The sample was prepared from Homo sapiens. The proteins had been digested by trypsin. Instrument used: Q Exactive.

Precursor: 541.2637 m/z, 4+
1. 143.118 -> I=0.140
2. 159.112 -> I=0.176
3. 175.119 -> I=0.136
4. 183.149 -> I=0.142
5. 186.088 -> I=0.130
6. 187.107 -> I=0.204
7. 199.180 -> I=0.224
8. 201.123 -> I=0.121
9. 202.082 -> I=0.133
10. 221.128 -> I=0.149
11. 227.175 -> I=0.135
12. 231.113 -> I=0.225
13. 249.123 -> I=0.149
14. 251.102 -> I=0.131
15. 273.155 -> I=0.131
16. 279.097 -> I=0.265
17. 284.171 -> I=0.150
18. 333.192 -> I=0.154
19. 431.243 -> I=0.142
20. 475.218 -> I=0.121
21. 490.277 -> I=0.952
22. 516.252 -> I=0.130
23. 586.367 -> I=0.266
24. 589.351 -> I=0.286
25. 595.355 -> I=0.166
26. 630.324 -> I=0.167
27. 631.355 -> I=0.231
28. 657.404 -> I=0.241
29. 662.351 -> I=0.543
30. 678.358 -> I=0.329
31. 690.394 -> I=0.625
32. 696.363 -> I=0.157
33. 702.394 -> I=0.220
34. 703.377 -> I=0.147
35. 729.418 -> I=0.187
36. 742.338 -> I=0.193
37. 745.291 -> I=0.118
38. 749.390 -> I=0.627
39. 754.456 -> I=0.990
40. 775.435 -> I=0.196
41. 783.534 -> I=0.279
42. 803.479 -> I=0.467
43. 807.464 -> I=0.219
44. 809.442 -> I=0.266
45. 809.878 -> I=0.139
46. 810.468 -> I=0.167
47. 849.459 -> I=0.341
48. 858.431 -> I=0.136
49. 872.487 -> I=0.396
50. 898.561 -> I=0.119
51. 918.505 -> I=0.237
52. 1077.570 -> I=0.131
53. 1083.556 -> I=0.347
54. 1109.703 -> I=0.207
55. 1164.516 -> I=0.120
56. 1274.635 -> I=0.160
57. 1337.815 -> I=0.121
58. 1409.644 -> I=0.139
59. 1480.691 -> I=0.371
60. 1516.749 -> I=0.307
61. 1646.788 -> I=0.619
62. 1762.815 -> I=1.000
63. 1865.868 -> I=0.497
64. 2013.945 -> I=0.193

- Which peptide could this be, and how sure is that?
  {"VSGGVDMSSHQEVFASLFHK": "99%"}

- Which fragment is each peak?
  1762.82 (y15+); 849.46 (y7+); 1516.75 (y13+); 631.36 (y5+); 702.39 (y6+); 187.11 (b2+); 159.11 (a2+); 284.17 (y2+); 431.24 (y3+); 1077.57 (y9+)

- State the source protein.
  Inverted formin-2 (INF2, Q27J81), residues 262 to 281.